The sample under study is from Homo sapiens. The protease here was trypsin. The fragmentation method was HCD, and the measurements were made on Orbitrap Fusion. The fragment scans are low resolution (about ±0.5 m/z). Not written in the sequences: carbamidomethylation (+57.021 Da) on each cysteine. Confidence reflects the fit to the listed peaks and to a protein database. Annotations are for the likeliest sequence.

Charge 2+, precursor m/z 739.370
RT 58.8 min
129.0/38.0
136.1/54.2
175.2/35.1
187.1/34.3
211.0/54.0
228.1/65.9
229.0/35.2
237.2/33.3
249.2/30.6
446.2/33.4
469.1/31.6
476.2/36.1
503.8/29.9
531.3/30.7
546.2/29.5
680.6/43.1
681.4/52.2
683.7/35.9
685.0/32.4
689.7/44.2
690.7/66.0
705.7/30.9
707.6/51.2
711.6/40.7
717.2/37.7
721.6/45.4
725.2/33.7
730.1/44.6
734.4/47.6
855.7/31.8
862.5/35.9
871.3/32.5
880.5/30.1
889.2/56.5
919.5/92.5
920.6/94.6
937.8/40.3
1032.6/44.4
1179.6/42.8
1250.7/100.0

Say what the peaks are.
* 175.2 = y1
* 546.2 = y4
* 734.4 = y6
* 862.5 = y7
* 919.5 = y8
* 1032.6 = y9
* 1179.6 = y10
* 1250.7 = y11
* 228.1 = b2
* 446.2 = b4

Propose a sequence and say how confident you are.
- VQAM[Oxidation]LGQSTEELR [99%]